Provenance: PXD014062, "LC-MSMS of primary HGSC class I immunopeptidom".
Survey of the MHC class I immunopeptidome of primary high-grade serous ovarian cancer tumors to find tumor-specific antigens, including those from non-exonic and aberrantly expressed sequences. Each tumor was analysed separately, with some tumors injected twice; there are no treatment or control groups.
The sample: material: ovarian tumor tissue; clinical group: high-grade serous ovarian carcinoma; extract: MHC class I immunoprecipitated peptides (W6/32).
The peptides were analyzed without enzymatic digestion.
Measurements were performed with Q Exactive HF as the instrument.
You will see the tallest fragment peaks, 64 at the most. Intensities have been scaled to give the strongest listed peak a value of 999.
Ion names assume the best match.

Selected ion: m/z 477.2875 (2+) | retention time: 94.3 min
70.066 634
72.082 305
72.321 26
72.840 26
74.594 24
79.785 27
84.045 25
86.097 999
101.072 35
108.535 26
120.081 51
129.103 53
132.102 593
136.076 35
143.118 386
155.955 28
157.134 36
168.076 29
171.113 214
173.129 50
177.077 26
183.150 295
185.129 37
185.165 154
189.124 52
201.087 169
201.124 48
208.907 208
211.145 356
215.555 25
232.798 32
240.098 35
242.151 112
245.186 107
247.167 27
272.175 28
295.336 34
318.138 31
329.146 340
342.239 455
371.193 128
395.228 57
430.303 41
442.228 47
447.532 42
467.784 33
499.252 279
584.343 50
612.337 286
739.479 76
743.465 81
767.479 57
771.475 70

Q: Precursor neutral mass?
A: The value is 952.560 Da, the product of (m/z − 1.00728) and 2.

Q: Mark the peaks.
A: 132.102 = y1+, 245.186 = y2+, 342.239 = y3+, 171.113 = b2+, 242.151 = b3+, 371.193 = b4+, 499.252 = b5+, 612.337 = b6+, 143.118 = a2+, 584.343 = a6+, 183.150 = int. IP-CO, 201.087 = int. AE, 211.145 = int. IP, 329.146 = int. AEQ, 442.228 = int. AEQI, 70.066 = imm(P), 72.082 = imm(V), 84.045 = imm(E-H2O), 86.097 = imm(L/I), 101.072 = imm(Q)

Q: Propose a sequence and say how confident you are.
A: AVAEQIPLL - 99%

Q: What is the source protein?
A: Talin-1 (TLN1, Q9Y490), residues 958 to 966.

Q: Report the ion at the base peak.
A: The peak at m/z 86.097 is assigned to imm(L/I), which represents the immonium ion of leucine or isoleucine.